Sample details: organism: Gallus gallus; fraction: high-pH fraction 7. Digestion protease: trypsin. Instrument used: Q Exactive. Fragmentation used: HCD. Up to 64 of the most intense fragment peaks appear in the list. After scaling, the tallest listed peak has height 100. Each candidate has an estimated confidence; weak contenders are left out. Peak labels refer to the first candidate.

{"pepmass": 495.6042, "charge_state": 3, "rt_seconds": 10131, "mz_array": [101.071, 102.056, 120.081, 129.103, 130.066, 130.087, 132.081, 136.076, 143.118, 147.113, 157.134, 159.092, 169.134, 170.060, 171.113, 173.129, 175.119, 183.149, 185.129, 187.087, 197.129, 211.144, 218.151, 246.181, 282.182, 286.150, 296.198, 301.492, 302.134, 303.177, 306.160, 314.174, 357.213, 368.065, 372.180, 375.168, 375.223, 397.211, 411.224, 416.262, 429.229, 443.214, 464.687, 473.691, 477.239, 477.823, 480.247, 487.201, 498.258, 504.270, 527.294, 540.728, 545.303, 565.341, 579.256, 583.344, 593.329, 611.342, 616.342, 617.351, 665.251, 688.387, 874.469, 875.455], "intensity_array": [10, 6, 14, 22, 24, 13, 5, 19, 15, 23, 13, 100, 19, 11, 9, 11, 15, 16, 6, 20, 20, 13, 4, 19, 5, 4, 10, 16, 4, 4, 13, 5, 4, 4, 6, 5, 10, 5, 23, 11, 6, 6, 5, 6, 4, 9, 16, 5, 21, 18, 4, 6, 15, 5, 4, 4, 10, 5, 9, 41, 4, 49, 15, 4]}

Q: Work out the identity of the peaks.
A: 102.06 [immonium E], 129.10 [y1-H2O], 130.09 [y1-NH3], 147.11 [y1], 157.13 [internal-AL-CO], 159.09 [immonium W], 169.13 [a2], 185.13 [internal-AL], 197.13 [b2], 246.18 [y2], 296.20 [b3], 302.13 [internal-VDS], 314.17 [internal-VVD], 357.21 [y3-H2O], 372.18 [internal-LEE], 375.22 [y3], 397.21 [y10+++], 411.22 [b4], 429.23 [y7-NH3++], 443.21 [internal-ALEE], 480.25 [b5-H2O], 498.26 [b5], 504.27 [y4], 583.34 [a6], 593.33 [b6-H2O], 611.34 [b6], 617.35 [y5], 688.39 [y6], 874.47 [y7]

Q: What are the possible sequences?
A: PVVDSLWALEEVK (high)